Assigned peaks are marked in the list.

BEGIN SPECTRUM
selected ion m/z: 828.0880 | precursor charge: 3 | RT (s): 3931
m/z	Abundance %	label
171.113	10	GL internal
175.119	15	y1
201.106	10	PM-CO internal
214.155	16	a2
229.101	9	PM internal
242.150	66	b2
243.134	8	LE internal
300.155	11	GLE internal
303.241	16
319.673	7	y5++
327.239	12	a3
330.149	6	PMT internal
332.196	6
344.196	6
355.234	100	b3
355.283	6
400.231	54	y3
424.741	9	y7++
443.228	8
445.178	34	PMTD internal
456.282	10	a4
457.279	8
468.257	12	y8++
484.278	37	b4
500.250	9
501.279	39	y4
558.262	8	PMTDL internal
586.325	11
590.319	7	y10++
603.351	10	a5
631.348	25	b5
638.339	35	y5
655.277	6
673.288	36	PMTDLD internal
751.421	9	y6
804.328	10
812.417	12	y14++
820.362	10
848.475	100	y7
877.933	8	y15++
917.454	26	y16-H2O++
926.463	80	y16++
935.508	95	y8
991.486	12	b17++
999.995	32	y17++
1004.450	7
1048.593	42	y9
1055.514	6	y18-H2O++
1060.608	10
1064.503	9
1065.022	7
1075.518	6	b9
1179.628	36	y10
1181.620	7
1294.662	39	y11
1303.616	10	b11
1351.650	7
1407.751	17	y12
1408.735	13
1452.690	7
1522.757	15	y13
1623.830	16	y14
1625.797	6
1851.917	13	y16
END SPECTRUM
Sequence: K[+56.0262]GLEFPMTDLDMLSPIHTPQR (medium, 75%); else [+56.0262]-KGLEFPMTDLDMLSPIHTPQR (very low, 10%)

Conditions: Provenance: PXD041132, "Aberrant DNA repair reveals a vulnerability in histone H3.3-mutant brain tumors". Source organism: Homo sapiens. Sample details: strain: U2OS; material: cells (histone gel bands from total extract). The proteins underwent trypsin digestion. Spectra were acquired by HCD fragmentation; the instrument was Q Exactive HF.